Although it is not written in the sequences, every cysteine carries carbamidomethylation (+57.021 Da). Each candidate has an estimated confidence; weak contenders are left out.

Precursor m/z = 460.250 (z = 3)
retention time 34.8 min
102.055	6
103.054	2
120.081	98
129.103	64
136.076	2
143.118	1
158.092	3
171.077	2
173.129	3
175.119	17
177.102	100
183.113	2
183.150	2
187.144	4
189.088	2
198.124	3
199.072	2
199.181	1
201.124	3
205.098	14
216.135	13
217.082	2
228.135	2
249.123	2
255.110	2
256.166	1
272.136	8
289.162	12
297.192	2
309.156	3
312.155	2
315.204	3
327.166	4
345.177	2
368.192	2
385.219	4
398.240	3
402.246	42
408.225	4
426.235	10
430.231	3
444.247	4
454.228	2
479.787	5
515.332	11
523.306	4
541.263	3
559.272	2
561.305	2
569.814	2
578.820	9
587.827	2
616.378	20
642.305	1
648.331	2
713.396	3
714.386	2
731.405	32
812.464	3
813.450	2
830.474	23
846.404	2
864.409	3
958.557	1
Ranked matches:
#1 GFESKVDTILNR 99%
Formula: C60H99N17O20
Theoretical neutral mass: 1377.7252 Da
Explained intensity: 78%
Neutral mass: 1377.728 Da
Residues the ladder does not order: G1-F2
Ions assigned:
mz,ion
102.055,imm E
120.081,imm F
158.092,y1-17
175.119,y1
177.102,a2
189.088,ES-28 internal
198.124,SK-18 internal
199.072,ES-18 internal
205.098,b2
216.135,SK internal
217.082,ES internal
228.135,LN internal
272.136,y2-17
289.162,y2
297.192,SKV-18 internal
315.204,SKV internal
327.166,ESK-18 internal
345.177,ESK internal
385.219,y3-17
402.246,y3
430.231,SKVD internal
444.247,ESKV internal
479.787,y8^2
515.332,y4
523.306,y9^2
578.820,y10-18^2
587.827,y10^2
616.378,y5
648.331,b6
713.396,y6-18
714.386,y6-17
731.405,y6
812.464,y7-18
813.450,y7-17
830.474,y7
846.404,b8-18
864.409,b8

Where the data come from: Taxonomy: Sus scrofa domesticus. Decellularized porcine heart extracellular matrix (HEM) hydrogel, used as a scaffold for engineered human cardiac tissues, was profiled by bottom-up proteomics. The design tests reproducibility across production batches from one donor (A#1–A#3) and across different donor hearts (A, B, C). Sample details: material: decellularized heart extracellular matrix hydrogel. Protease for the digest: trypsin. Instrument used: Q Exactive HF. Fragmentation used: HCD.